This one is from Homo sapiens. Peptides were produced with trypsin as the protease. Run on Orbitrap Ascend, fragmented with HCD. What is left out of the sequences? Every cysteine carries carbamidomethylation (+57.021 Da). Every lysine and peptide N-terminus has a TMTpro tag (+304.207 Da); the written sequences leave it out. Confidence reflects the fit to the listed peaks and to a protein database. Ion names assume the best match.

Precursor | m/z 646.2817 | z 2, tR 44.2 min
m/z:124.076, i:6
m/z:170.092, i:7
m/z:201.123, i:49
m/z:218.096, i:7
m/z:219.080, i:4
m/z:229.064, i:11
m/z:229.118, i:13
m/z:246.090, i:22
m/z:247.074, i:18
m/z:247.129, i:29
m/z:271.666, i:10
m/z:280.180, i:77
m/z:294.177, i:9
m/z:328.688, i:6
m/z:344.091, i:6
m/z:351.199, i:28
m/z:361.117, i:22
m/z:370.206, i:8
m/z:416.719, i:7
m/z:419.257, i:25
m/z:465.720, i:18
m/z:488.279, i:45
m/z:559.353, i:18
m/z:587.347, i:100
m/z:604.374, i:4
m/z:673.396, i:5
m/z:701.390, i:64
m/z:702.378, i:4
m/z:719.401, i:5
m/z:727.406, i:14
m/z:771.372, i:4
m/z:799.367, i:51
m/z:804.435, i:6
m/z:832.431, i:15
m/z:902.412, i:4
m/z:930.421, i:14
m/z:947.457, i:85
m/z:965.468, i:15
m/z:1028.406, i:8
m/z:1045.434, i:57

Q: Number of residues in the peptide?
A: 8 residues in total.

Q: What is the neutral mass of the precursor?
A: Neutral mass = 2 × (m/z − 1.00728) = 1290.549 Da.

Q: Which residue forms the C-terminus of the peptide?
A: Aspartate (D).

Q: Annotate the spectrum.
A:
y2: 247.13
b1: 419.26
b4: 799.37
b6: 1045.43
y2-H2O: 229.12
b2-H3PO4: 488.28
b3-H3PO4: 587.35
b4-H3PO4: 701.39
b5-H3PO4: 832.43
b6-H3PO4: 947.46
b6-NH3: 1028.41
a4: 771.37
int. NM-CO: 218.10
int. MD-CO: 219.08
int. NM: 246.09
int. MD: 247.07
int. NMD: 361.12

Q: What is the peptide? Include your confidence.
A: NS(ph)VNMDLD
Confidence: confident

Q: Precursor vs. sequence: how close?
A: The m/z should be 646.2817 in theory, so the error is +0.1 ppm.

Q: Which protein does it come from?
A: Heat shock protein 105 kDa (HSPH1, Q92598), residues 851 to 858.

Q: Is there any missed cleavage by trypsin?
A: Zero.